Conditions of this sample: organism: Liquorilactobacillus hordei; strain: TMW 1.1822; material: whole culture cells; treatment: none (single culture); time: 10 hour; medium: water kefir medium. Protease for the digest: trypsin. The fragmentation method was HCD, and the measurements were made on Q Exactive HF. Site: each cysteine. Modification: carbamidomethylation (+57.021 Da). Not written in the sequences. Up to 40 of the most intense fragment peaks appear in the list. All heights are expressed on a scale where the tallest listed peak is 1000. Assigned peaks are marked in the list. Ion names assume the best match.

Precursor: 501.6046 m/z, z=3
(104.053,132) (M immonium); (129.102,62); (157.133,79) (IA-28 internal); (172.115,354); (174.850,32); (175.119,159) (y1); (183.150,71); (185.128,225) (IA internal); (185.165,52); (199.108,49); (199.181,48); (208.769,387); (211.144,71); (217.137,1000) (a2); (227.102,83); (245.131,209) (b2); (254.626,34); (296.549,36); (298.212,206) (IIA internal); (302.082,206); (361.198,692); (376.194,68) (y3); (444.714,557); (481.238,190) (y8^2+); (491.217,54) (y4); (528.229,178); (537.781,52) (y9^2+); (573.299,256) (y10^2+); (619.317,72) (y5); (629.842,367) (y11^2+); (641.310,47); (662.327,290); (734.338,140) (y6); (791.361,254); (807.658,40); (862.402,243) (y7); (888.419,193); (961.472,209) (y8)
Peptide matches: {"MIIAIVQDKDSNR": "near certain, 99%"}
Modifications: none | Elemental formula: C63H111N19O21S | Theoretical neutral mass: 1501.7923 Da | Precursor error: -0.2 ppm | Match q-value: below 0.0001 | Precursor neutral mass: 1501.792 Da | Residues whose order the peaks leave open: M1-I2, S11-N12